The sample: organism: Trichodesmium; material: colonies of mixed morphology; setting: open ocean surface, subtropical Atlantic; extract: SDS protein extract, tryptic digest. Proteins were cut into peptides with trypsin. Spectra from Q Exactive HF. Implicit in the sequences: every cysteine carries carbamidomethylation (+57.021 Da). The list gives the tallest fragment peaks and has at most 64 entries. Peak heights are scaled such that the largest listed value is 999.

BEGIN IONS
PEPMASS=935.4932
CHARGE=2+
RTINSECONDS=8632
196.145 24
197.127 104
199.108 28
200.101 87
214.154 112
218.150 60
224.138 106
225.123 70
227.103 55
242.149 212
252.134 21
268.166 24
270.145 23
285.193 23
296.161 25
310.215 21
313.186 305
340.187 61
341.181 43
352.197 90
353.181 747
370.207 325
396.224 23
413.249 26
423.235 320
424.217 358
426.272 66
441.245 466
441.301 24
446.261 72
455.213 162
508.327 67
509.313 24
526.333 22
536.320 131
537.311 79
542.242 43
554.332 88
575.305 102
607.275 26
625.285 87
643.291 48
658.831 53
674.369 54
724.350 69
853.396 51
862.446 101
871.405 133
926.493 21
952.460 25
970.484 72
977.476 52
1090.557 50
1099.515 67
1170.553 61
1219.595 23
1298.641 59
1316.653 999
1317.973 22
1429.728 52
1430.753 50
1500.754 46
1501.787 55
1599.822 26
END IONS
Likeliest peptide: QLQAIPELDSTVEVEAK (prob. 99%)
PTMs: none
Fragment annotation: y2 = 218.150; y4 = 446.261; y5 = 575.305; y6 = 674.369; y8 = 862.446; y9 = 977.476; y10 = 1090.557; y11 = 1219.595; y12 = 1316.653; y12++ = 658.831; y13 = 1429.728; y14 = 1500.754; b2 = 242.149; b3 = 370.207; b4 = 441.245; b5 = 554.332; y12-H2O = 1298.641; b2-H2O = 224.138; b2-NH3 = 225.123; b3-H2O = 352.197; b3-NH3 = 353.181; b4-H2O = 423.235; b4-NH3 = 424.217; b5-H2O = 536.320; a2 = 214.154; a4 = 413.249; a5 = 526.333; precursor-H2O++ = 926.493; internal PE-CO = 199.108; internal QA = 200.101; internal PE = 227.103; internal LQA = 313.186; internal IPE = 340.187; internal LQAI = 426.272; internal PELD = 455.213; internal PELDS = 542.242; internal PELDST = 643.291